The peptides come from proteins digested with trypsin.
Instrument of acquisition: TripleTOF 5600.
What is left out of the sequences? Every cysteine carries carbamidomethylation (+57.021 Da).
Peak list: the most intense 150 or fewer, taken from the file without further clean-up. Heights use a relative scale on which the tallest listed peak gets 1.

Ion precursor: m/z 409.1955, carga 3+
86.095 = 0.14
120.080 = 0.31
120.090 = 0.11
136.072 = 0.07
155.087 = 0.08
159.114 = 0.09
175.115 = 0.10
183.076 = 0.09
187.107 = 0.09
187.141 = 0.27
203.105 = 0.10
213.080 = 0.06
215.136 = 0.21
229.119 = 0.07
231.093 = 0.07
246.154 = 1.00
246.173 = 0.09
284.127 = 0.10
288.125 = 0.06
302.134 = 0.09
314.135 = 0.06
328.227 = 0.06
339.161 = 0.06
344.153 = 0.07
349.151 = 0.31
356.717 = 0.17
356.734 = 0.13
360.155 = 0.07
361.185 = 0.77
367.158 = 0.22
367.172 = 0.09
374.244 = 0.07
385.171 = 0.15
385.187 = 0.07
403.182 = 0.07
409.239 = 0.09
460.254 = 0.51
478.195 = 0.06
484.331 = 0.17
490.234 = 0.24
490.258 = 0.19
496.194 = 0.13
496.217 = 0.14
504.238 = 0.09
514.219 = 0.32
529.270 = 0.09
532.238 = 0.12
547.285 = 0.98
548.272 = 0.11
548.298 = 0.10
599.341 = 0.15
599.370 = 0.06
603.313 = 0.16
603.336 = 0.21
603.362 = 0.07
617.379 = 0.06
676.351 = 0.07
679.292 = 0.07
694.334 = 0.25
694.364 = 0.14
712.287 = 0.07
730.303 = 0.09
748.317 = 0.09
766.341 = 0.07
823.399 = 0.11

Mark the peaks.
246.154 = y2, 361.185 = y3, 460.254 = y4, 547.285 = y5, 694.364 = y6, 823.399 = y7, 302.134 = b3, 403.182 = b4, 679.292 = b6, 766.341 = b7, 344.153 = y3-NH3, 529.270 = y5-H2O, 676.351 = y6-H2O, 339.161 = y6-NH3(2+), 504.238 = y9-H2O(2+), 183.076 = b2-H2O, 284.127 = b3-H2O, 385.171 = b4-H2O, 514.219 = b5-H2O, 748.317 = b7-H2O, 159.114 = int SV-CO, 187.107 = int SV, 203.105 = int TT, 120.080 = immonium F

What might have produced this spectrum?
EATTEFSVDAR
Match probability: 99%

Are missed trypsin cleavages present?
No, none.

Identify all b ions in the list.
b3, b4, b6 and b7.